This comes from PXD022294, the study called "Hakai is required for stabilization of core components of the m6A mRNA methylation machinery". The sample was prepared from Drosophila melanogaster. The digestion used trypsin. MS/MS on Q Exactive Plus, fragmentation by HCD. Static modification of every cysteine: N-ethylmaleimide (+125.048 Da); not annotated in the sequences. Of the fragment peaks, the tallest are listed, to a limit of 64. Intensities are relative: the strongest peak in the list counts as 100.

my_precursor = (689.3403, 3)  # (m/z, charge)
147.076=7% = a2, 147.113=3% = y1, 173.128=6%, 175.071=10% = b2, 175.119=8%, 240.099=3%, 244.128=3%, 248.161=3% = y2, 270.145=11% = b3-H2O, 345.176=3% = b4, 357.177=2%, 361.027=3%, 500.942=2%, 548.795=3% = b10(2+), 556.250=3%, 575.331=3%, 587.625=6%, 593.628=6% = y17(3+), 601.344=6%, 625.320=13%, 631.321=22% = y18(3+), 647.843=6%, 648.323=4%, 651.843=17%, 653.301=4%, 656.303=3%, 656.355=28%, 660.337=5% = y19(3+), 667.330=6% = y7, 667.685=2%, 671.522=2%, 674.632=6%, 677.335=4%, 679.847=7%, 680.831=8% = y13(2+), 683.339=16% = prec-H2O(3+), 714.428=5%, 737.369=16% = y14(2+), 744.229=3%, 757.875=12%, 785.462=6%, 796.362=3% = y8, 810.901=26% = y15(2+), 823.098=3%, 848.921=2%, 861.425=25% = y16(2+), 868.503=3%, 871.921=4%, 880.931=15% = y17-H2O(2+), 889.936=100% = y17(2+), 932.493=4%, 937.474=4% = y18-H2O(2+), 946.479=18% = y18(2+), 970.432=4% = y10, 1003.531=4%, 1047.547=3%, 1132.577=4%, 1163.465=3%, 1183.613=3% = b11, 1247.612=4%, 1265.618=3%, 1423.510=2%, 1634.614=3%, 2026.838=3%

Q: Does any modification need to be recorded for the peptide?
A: No, nothing to report.

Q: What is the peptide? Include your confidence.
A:
* SSIGTFIRPHSSEGTSSSTK (0.99)